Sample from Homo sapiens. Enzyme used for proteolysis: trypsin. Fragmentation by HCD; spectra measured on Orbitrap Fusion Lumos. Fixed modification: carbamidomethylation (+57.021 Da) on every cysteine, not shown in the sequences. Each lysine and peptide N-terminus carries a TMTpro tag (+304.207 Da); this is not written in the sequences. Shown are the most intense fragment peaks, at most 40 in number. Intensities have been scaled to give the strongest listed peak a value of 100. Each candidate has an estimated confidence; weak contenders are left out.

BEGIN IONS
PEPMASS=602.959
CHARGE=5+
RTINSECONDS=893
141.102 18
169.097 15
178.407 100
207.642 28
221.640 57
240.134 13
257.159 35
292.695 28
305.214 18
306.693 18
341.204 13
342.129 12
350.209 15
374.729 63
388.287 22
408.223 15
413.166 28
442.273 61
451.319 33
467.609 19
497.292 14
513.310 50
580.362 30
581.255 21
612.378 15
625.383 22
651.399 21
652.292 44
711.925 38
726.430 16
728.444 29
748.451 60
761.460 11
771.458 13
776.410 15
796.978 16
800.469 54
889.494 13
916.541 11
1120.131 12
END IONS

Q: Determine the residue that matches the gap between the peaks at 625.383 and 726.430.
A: A residue mass of 101.048, that of threonine (T), matches the observed gap of 101.047.

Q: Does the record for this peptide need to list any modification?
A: None.

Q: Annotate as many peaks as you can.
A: y1 = 451.32, y3 = 625.38, y4 = 726.43, y5 = 889.49, y7++ = 711.93, y8++ = 761.46, y9++ = 796.98, y12+++ = 728.44, y13+++ = 771.46, y14+++ = 800.47, b1 = 442.27, b1++ = 221.64, b2 = 513.31, b2++ = 257.16, b3 = 612.38, b3++ = 306.69, b4++ = 350.21, b9+++ = 497.29, b4-H2O++ = 341.20, intact tag = 305.21

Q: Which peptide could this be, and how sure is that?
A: HAVSEGTKAVTKYTSSK [99%]